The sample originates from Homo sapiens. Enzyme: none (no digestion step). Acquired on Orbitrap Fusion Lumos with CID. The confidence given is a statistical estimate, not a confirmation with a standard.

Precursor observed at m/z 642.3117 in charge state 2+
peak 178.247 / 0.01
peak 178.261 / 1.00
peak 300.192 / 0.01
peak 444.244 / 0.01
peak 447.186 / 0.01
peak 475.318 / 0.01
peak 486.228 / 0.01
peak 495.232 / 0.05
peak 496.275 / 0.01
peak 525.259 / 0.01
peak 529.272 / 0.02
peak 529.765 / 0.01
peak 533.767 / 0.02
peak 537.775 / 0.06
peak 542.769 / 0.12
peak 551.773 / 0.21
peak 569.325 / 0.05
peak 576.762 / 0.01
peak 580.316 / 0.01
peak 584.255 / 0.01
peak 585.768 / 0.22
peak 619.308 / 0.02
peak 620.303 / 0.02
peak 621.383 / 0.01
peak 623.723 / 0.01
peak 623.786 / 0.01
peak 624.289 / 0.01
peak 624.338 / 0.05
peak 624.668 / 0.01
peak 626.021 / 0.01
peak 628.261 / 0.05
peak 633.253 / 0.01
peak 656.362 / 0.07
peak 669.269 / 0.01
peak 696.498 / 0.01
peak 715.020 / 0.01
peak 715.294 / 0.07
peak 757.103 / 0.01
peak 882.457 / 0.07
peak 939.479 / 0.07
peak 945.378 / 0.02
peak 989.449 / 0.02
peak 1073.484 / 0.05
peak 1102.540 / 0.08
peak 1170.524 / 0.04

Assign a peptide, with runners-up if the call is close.
1. IPKTESPEGYY	secure

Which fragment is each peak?
PEGY internal = 447.186; b10-H2O++ = 542.769; b10++ = 551.773; b5+ = 569.325; y10-H2O++ = 576.762; y10++ = 585.768; y5+ = 628.261; b6+ = 656.362; y6+ = 715.294; b8+ = 882.457; b9+ = 939.479; y8+ = 945.378; y9+ = 1073.484; b10+ = 1102.540; y10+ = 1170.524

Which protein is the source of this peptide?
Actin filament-associated protein 1-like 2 (AFAP1L2, Q8N4X5), residues 114 to 124.